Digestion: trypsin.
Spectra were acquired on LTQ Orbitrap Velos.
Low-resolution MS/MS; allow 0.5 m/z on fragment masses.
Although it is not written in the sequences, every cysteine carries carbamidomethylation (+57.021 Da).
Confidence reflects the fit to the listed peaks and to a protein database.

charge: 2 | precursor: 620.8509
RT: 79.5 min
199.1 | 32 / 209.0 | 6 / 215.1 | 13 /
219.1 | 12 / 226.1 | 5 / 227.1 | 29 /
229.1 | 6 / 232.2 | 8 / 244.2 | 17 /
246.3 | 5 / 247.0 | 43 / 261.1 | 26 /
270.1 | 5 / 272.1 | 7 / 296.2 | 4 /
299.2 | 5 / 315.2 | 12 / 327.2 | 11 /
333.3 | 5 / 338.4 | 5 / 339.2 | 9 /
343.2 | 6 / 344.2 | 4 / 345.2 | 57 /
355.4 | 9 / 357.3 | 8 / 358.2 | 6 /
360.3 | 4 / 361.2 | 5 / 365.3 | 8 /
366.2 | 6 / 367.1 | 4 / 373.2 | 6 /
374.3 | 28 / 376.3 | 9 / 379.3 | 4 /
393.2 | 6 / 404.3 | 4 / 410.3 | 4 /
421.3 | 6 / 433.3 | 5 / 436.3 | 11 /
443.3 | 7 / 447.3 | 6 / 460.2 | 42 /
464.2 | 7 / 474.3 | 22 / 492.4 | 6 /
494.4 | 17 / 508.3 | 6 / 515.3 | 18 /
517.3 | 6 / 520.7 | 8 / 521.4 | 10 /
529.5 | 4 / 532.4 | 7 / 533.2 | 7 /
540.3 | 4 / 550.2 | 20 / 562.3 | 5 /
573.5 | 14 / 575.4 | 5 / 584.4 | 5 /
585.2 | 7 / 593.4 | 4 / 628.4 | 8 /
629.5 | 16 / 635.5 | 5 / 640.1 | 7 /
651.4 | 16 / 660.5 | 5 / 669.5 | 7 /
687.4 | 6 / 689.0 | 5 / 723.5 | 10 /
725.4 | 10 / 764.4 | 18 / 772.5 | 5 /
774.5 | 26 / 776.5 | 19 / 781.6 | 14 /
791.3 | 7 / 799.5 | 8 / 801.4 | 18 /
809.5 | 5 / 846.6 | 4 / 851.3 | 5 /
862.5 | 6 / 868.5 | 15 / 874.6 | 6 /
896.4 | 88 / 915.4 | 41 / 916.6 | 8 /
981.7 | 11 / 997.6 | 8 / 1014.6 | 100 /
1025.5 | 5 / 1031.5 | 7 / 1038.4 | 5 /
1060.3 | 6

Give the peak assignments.
345.2	y3 +PTK
460.2	y4 +D
801.4	y7 +NNI
915.4	y8 +N
1014.6	y9 +V
227.1	b2 +LI
781.6	b7
896.4	b8 +D
327.2	y3-H2O
209.0	b2-H2O
651.4	b6-NH3
764.4	b7-NH3
199.1	a2
868.5	a8
916.6	y8 M+1

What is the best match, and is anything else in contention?
LIVNNNIDPTK
Assignment confidence: very high
Other possibilities: n/a

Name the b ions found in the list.
b2, b7 and b8.

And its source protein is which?
Galactose oxidase, central domain family protein (CGC20_12455, A0A504X9B8), residues 68 to 78; it is shared, with other genes numbering 3.

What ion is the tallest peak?
That's y9 at m/z 1014.6, in other words the last 9 residues (VNNNIDPTK), charge 1+.